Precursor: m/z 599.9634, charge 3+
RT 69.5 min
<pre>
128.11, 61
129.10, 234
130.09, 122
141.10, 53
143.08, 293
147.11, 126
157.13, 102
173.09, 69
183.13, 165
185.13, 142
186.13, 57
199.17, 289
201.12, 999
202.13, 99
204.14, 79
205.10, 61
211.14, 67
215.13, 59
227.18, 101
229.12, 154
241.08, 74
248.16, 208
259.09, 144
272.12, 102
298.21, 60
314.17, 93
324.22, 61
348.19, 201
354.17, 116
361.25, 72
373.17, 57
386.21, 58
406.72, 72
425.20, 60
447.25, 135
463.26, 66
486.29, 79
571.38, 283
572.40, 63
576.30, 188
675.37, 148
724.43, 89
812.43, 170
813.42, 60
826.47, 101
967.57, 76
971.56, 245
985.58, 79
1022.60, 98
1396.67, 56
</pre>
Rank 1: DLFGNDNPIHVEVGSGK - very strong
PTMs: none | Formula: C78H120N22O27 | Precursor mass error: -0.5 ppm | Backbone bonds with an ion: 9 of 16 | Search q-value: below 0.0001 | Protein's organism: Streptococcus pneumoniae | Neutral mass: 1796.868 Da | Order taken from the database: D1-L2, F3-P8, G14-S15
Peak labels: 129.10 y(1)-H2O+; 348.19 y(4)+; 576.30 y(6)+; 812.43 y(8)+; 229.12 b(2)+; 675.37 y(7)+; 447.25 y(5)+; 147.11 y(1)+; 130.09 y(1)-NH3+; 204.14 y(2)+; 406.72 y(8)++; 463.26 y(9)++; 373.17 int. EVGS

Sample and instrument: Organisms in this study: Streptococcus pneumoniae TIGR4 and Streptococcus pneumoniae D39. Experimental condition: strain: TIGR4; genotype: wild type; material: cell lysate; extract: size-exclusion fractions 4-5, >10 kDa, SDS-PAGE band. Enzyme: trypsin. For these measurements the instrument was Q Exactive HF.